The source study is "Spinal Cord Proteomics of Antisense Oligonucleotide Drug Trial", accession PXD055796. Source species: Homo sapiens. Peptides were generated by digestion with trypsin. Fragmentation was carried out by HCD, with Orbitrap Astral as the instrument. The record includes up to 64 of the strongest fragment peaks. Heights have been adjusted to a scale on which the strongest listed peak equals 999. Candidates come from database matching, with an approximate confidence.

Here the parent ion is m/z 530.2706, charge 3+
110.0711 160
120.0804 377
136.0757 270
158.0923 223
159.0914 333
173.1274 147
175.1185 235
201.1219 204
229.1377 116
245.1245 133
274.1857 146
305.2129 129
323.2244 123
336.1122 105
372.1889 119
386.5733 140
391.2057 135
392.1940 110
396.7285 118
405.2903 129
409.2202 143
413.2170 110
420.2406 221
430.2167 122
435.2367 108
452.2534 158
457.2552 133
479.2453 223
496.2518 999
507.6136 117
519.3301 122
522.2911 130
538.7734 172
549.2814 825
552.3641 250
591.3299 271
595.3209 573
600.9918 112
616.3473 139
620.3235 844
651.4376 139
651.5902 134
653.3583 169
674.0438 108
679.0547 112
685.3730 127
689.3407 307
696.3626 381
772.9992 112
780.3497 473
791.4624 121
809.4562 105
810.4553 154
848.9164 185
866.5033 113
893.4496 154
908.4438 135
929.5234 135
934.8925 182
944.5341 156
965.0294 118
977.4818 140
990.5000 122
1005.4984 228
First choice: [TMTpro]-DEAC[Carbamidomethyl]LTVSFSR (99%)
Elemental formula: C61[13C]7H110N16[15N]2O23S | Theoretical neutral mass: 1587.7887 Da | Mass error: +0.8 ppm | Share of listed intensity explained: 48% | Backbone bonds with an ion: 9 of 10 | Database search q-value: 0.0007 | Order not fixed by the main ion series: F9-S10
Identified fragments:
y4: 496.25
b3: 620.32
b2: 549.28
y5: 595.32
b4: 780.35
y6: 696.36
immonium F: 120.08
y1: 175.12
y1-NH3: 158.09
b1: 420.24
int(TV): 201.12
b5: 893.45
int(TV-CO): 173.13
y3: 409.22
y3-H2O: 391.21
y2-NH3: 245.12
cleaved tag: 305.21
y3-NH3: 392.19
y7: 809.46